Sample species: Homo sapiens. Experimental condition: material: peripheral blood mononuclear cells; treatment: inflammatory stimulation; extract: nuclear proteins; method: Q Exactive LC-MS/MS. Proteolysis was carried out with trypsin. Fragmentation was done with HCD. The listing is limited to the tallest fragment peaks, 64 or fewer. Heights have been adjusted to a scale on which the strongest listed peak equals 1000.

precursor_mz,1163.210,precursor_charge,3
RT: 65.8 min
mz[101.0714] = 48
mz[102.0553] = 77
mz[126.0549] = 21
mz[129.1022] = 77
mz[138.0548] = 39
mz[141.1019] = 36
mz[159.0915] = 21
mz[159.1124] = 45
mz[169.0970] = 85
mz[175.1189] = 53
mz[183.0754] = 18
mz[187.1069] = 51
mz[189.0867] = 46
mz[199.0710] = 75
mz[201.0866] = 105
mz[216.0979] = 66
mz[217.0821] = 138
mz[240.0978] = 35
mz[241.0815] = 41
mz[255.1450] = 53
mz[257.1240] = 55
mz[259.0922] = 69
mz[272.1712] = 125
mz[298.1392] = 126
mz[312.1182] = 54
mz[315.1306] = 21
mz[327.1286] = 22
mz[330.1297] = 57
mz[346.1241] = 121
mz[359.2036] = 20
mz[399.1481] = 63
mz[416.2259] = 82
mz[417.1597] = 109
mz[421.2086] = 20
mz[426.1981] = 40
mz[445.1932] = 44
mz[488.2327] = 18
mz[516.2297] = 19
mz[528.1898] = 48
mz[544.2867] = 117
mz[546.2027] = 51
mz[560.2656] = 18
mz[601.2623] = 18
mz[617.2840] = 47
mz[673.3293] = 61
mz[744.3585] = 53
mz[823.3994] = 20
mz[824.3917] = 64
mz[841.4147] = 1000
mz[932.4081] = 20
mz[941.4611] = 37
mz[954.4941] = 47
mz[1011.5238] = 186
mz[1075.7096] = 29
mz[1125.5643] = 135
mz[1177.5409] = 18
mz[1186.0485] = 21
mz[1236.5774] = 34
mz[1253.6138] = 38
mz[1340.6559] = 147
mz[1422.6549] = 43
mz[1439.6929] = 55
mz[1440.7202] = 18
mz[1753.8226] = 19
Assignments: 101.0714 immonium Q, 102.0553 immonium E, 159.0915 immonium W, 159.1124 a2, 169.0970 b2-H2O, 175.1189 y1, 183.0754 EA-H2O internal, 187.1069 b2, 189.0867 TS internal, 199.0710 SE-H2O internal, 201.0866 EA internal, 216.0979 SQ internal, 217.0821 SE internal, 241.0815 EE-H2O internal, 255.1450 y2-NH3, 257.1240 QQ internal, 259.0922 EE internal, 272.1712 y2, 298.1392 b3-H2O, 312.1182 EEA-H2O internal, 315.1306 GEQ internal, 330.1297 EEA internal, 346.1241 SEE internal, 359.2036 y3, 416.2259 y4, 417.1597 SEEA internal, 421.2086 y8^2, 426.1981 PAEQ internal, 445.1932 b4, 488.2327 a5, 516.2297 b5, 544.2867 y5, 673.3293 y6, 744.3585 y7, 823.3994 y8-H2O, 824.3917 y8-NH3, 841.4147 y8, 941.4611 y18^2, 954.4941 y9, 1011.5238 y10, 1125.5643 y11, 1177.5409 y22-NH3^2, 1186.0485 y22^2, 1236.5774 y12-NH3, 1253.6138 y12, 1340.6559 y13, 1753.8226 y17
Leading candidate: VSEEAESQQQWDTSKGEQVSQNGLPAEQGSPR selected as M+1
Conf.: 90%
Modifications: none
Elemental formula: C143H224N44O58
Bonds covered: 19 of 31